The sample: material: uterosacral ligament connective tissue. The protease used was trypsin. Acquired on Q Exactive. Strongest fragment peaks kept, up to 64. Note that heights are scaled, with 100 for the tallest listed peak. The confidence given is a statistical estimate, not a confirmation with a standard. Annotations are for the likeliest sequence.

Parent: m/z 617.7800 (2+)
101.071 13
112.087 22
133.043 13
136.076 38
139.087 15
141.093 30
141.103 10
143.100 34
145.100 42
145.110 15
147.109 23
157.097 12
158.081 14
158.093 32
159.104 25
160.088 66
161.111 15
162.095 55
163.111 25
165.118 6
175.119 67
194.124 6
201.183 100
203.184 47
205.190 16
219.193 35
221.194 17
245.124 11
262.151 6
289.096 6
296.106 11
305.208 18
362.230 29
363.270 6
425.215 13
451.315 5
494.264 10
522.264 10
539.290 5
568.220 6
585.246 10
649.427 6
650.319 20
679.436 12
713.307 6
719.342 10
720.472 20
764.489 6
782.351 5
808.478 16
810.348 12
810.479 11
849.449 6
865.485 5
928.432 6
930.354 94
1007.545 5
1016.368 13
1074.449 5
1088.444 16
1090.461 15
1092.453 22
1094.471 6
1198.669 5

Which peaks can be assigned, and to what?
175.119: y1 +R
262.151: y2 +S
425.215: y3 +Y
585.246: y4 +C(cam)
713.307: y5 +Q
522.264: b2 +(itraq8)-GC(cam)
650.319: b3 +Q
810.348: b4 +C(cam)
158.093: y1-NH3
245.124: y2-NH3
568.220: y4-NH3
101.071: imm Q
112.087: imm R-NH3
133.043: imm C(cam)
136.076: imm Y

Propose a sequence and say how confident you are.
(itraq8)-GC(cam)QC(cam)YSR (99%)